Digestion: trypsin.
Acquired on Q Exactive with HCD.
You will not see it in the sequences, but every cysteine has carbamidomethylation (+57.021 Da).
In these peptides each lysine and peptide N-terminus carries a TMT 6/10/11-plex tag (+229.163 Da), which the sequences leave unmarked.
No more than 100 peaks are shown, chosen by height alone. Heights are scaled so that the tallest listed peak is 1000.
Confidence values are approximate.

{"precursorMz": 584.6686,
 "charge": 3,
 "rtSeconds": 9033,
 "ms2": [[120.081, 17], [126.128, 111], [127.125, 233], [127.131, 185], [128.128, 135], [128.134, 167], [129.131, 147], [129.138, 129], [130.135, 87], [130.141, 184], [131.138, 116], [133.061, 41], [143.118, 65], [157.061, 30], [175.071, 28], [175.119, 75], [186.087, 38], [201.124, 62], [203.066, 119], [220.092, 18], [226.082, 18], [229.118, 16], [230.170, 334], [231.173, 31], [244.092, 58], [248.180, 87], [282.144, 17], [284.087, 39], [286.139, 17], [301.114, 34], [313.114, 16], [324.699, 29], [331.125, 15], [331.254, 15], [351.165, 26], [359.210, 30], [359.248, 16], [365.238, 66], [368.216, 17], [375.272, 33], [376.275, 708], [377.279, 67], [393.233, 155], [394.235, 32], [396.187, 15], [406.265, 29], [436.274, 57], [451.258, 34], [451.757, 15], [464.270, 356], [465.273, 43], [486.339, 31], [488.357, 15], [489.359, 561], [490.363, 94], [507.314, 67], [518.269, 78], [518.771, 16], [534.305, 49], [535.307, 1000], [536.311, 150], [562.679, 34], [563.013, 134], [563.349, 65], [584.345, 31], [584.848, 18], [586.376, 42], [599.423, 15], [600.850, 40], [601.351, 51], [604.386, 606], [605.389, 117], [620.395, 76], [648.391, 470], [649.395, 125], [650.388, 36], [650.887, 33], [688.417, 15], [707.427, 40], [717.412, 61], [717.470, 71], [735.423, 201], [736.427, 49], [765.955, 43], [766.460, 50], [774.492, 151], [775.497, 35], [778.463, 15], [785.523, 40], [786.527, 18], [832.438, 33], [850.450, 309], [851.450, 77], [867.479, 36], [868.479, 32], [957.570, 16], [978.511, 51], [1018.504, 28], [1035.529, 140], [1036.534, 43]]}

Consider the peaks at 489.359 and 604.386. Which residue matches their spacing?
Subtraction gives 115.027, which matches the residue mass of aspartate (D) (115.027).

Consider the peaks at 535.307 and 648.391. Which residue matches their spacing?
Observed 113.084, residue mass 113.084, matched to leucine or isoleucine (L/I).

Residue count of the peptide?
The peptide is 12 residues long.

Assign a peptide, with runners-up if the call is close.
- YAALSDQGLDIK (almost certain)

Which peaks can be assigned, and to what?
126.128 reporter ion; 127.125 reporter ion; 127.131 reporter ion; 128.128 reporter ion; 128.134 reporter ion; 129.131 reporter ion; 129.138 reporter ion; 130.135 reporter ion; 130.141 reporter ion; 131.138 reporter ion; 175.071 int. SD-CO; 186.087 int. QG; 201.124 int. LS; 203.066 int. SD; 229.118 int. LD; 230.170 cleaved tag; 231.173 cleaved tag isotope; 244.092 int. DQ; 286.139 int. GLD; 301.114 int. DQG; 313.114 int. SDQ-H2O; 331.125 int. SDQ; 359.248 y1-NH3; 365.238 a1; 376.275 y1; 377.279 y1 isotope; 393.233 b1; 394.235 b1 isotope; 436.274 a2; 464.270 b2; 465.273 b2 isotope; 489.359 y2; 490.363 y2 isotope; 507.314 a3; 535.307 b3; 536.311 b3 isotope; 586.376 y3-H2O; 604.386 y3; 605.389 y3 isotope; 620.395 a4; 648.391 b4; 649.395 b4 isotope; 707.427 a5; 717.412 b5-H2O; 717.470 y4; 735.423 b5; 736.427 b5 isotope; 774.492 y5; 775.497 y5 isotope; 832.438 b6-H2O; 850.450 b6; 851.450 b6 isotope; 978.511 b7; 1018.504 b8-NH3; 1035.529 b8; 1036.534 b8 isotope